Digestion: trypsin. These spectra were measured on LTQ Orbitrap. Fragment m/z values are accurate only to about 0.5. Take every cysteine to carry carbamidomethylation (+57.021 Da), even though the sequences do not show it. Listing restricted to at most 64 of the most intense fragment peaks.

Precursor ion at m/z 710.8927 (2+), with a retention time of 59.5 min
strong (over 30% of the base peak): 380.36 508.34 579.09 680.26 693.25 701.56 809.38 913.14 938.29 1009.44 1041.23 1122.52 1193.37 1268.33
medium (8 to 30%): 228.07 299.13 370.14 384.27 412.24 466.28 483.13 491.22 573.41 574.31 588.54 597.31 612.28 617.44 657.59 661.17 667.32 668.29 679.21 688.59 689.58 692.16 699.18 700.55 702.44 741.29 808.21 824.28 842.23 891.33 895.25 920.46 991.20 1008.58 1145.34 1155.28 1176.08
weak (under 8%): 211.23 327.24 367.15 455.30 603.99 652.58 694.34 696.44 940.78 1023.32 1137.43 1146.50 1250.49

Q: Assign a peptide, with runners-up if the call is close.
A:
* VQALAEETAQNLK[+6.0201] - 99%

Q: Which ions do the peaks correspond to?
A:
  938.29 y8
  1193.37 y11
  1009.44 y9
  701.56 precursor-H2O²⁺
  579.09 y5
  680.26 y6
  809.38 y7
  508.34 y4
  1268.33 b12
  1041.23 b10
  1122.52 y10
  913.14 b9
  380.36 y3
  842.23 b8
  299.13 b3
  612.28 b6
  895.25 b9-H2O
  1155.28 b11
  741.29 b7
  412.24 b4
  824.28 b8-H2O
  597.31 y11²⁺
  228.07 b2
  483.13 b5
  384.27 a4
  466.28 b5-NH3
  661.17 y12²⁺
  491.22 y4-NH3
  1023.32 b10-H2O
  1137.43 b11-H2O
  1250.49 b12-H2O
  455.30 a5

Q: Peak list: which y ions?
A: y3, y4, y5, y6, y7, y8, y9, y10, y11 and y12.

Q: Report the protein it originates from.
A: Exocyst complex component 8 (Exoc8, Q6PGF7), residues 44 to 56.

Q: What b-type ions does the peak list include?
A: b2, b3, b4, b5, b6, b7, b8, b9, b10, b11 and b12.